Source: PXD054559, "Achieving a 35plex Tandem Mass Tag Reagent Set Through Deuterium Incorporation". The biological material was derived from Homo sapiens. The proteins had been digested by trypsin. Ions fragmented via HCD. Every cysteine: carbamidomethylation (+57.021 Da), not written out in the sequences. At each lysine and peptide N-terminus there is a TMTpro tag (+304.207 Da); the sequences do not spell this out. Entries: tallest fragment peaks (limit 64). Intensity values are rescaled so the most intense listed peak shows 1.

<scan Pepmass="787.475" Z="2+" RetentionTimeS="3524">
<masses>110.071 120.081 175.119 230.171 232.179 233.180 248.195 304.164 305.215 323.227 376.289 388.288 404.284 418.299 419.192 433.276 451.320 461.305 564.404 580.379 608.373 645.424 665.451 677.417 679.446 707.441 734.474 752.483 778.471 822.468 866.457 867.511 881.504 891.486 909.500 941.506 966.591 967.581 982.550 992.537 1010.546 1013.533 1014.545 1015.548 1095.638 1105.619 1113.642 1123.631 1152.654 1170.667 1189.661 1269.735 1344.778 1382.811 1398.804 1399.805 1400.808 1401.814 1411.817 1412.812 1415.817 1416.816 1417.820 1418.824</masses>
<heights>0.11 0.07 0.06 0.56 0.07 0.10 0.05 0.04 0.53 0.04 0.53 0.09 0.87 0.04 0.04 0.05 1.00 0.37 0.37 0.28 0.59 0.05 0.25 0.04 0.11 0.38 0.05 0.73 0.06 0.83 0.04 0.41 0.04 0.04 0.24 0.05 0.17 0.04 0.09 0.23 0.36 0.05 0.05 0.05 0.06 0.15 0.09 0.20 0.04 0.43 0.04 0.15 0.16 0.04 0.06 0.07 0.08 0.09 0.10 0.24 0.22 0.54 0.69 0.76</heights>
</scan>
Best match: VGFVDSTIK
Confidence in the match: 99%
Lower-ranked matches: none close
Monoisotopic mass: 1572.9372 Da
Explained intensity: 66%
Bond coverage: 8 of 8
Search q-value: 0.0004
Protein: Serine/threonine-protein kinase WNK2 (WNK2, Q9Y3S1)
Neutral mass: 1572.935 Da
Stretches of unproven order: none
Matched peaks: 120.08 immonium F; 304.16 internal-GFV; 305.22 intact tag; 376.29 a1; 404.28 b1; 419.19 internal-GFVD; 451.32 y1; 461.31 b2; 564.40 y2; 580.38 a3; 608.37 b3; 665.45 y3; 679.45 a4; 707.44 b4; 734.47 y4-H2O; 752.48 y4; 778.47 parent-H2O^2+; 822.47 b5; 867.51 y5; 881.50 a6; 891.49 b6-H2O; 909.50 b6; 982.55 a7; 992.54 b7-H2O; 1010.55 b7; 1095.64 y7-H2O; 1105.62 b8-H2O; 1113.64 y7; 1123.63 b8; 1152.65 y8-H2O; 1170.67 y8